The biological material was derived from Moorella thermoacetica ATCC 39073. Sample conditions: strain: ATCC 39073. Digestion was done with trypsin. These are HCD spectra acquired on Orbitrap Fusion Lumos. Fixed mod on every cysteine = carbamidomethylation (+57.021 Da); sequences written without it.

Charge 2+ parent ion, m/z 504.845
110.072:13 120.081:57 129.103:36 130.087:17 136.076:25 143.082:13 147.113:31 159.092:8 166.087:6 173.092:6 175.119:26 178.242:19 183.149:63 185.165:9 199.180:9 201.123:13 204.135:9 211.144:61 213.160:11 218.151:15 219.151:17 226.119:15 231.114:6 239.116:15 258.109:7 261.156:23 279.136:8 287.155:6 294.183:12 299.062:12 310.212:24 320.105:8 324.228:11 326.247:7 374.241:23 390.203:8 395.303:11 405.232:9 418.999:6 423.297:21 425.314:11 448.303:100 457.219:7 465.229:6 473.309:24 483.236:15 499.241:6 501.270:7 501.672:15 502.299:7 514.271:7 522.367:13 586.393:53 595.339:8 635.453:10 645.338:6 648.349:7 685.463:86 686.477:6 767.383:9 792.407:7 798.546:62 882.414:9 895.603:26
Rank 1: LPLVIVLNK (99%)
Molecular formula: C49H89N11O11; Theoretical neutral mass: 1007.6743 Da; Share of listed intensity explained: 61%; Cleavages seen: 8 of 8; Measured neutral mass: 1007.675 Da
Fragment ions: 129.103 -> y1-H2O+; 130.087 -> y1-NH3+; 147.113 -> y1+; 183.149 -> a2+; 185.165 -> int(LV-CO); 211.144 -> b2+; 213.160 -> int(LV); 261.156 -> y2+; 310.212 -> int(PLV); 324.228 -> b3+; 326.247 -> int(LVI); 374.241 -> y3+; 395.303 -> a4+; 423.297 -> b4+; 425.314 -> int(LVIV); 448.303 -> y8++; 473.309 -> y4+; 522.367 -> int(PLVIV); 586.393 -> y5+; 635.453 -> b6+; 685.463 -> y6+; 798.546 -> y7+; 895.603 -> y8+